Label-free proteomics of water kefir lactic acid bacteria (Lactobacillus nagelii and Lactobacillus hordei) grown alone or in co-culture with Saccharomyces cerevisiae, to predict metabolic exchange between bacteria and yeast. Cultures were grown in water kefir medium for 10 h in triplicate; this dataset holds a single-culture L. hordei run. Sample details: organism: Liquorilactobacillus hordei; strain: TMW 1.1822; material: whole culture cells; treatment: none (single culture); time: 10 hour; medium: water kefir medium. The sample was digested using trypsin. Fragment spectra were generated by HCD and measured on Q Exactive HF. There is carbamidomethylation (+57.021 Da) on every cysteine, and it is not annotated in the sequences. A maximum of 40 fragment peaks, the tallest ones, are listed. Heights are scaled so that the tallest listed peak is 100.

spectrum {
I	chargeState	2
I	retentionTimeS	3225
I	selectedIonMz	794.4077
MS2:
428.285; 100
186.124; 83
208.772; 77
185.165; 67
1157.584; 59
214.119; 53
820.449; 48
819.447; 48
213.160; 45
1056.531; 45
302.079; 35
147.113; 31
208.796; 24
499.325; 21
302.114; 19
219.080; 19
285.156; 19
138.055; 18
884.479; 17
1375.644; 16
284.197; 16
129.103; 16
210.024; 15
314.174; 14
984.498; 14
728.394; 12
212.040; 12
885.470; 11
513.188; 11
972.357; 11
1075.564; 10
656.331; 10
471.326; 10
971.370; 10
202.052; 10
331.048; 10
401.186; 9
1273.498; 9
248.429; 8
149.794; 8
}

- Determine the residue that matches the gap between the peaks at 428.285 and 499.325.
  The distance between the peaks is 71.040, which fits the residue mass of alanine (A), 71.037.

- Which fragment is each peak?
  y1 = 147.113, y4 = 428.285, y5 = 499.325, y7 = 728.394, y9 = 884.479, y11 = 1056.531, y12 = 1157.584, y14 = 1375.644, b2 = 213.160, b3 = 284.197, y1-H2O = 129.103, a2 = 185.165, int VN-CO = 186.124, int VN = 214.119, int AM(ox) = 219.080

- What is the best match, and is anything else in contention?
    IVAM(ox)TGDGVNDAPALK (secure)

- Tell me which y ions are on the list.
  y1, y4, y5, y7, y9, y11, y12 and y14.

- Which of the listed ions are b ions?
  b2 and b3.